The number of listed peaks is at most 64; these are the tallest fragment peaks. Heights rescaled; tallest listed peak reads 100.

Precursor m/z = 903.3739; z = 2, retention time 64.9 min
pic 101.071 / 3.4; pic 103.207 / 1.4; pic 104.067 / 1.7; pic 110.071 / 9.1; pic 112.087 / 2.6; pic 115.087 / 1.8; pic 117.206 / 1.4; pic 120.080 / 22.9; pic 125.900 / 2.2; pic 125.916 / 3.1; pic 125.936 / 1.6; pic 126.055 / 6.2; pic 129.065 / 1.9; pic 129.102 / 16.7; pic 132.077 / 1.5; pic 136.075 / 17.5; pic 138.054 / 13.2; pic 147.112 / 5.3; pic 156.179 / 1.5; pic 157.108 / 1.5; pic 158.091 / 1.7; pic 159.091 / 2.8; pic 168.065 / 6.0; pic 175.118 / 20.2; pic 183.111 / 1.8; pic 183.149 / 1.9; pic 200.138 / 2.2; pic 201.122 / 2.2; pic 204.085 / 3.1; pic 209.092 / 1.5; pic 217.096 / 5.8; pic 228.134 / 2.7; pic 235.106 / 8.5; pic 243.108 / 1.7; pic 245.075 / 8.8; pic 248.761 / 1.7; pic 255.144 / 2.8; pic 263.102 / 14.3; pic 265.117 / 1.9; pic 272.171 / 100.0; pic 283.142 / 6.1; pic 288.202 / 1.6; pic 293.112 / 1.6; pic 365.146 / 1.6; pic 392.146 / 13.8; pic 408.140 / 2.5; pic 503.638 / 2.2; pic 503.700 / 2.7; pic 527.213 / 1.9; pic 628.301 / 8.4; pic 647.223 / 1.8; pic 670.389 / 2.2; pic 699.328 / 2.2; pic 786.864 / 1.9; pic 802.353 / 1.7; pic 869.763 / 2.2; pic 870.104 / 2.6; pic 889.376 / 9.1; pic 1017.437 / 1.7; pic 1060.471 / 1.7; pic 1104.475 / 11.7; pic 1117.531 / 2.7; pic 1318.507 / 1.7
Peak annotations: 101.071 is imm(Q) | 112.087 is imm(R-NH3) | 120.080 is imm(F) | 136.075 is imm(Y) | 157.108 is y1-H2O | 158.091 is y1-NH3 | 175.118 is y1 | 235.106 is a2 | 245.075 is internal DE | 255.144 is y2-NH3 | 263.102 is b2 | 265.117 is internal EY-CO | 272.171 is y2 | 293.112 is internal EY | 392.146 is b3 | 408.140 is internal DEY | 527.213 is internal EYFS | 628.301 is y6 | 802.353 is y8 | 889.376 is y9 | 1017.437 is y10 | 1104.475 is y11
Putative peptide: FDEYFSQSCAPGSDPR
P(correct): 0.99
PTMs: none
Monoisotopic mass: 1804.7363 Da
Bond coverage: 9 of 15
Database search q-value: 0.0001
Protein match: Lactotransferrin (LTF, P02788)
Location: 504-519
Species: Homo sapiens
Order not fixed by the main ion series: F1-D2, Y4-F5, C9-A10, P11-D14

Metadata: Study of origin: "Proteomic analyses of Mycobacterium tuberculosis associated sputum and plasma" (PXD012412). Species in the dataset: Mycobacterium tuberculosis and Homo sapiens. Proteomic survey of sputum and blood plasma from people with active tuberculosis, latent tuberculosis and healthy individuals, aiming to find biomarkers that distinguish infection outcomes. Recorded for this sample: extract: FASP tryptic digest. Digestion protease: trypsin. The peptide ions were fragmented by HCD; the mass spectrometer was Q Exactive.